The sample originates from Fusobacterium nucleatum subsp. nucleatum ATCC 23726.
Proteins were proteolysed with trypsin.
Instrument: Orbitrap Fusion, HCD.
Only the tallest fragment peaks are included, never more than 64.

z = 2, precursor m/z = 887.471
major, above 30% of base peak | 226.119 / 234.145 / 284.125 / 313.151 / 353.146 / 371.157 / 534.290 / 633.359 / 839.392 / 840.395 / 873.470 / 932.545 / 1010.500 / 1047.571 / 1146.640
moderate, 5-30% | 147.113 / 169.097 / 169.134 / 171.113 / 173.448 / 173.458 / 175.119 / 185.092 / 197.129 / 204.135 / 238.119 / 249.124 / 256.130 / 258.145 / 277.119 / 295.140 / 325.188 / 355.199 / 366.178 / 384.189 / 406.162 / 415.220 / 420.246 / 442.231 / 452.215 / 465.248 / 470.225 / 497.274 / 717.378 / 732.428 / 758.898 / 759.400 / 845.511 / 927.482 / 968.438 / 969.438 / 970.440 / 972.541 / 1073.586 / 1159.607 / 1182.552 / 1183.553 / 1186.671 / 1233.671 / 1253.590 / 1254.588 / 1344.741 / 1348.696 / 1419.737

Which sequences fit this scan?
IGSPADSVN[+0.9840]SIVVNSVSK
Estimated probability: 99%

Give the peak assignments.
| m/z | ion |
|---|---|
| 147.11 | y1+ |
| 171.11 | b2+ |
| 234.15 | y2+ |
| 238.12 | internal-SPA-H2O |
| 256.13 | internal-SPA |
| 258.15 | b3+ |
| 284.13 | internal-PAD |
| 313.15 | internal-GSPA |
| 355.20 | b4+ |
| 371.16 | internal-SPAD |
| 415.22 | internal-VN[+0.9840]SI |
| 420.25 | y4+ |
| 470.23 | internal-PADSV |
| 534.29 | y5+ |
| 633.36 | y6+ |
| 732.43 | y7+ |
| 758.90 | y15++ |
| 759.40 | y15++ isotope |
| 845.51 | y8+ |
| 932.55 | y9+ |
| 1047.57 | y10+ |
| 1146.64 | y11+ |
| 1233.67 | y12+ |
| 1348.70 | y13+ |
| 1419.74 | y14+ |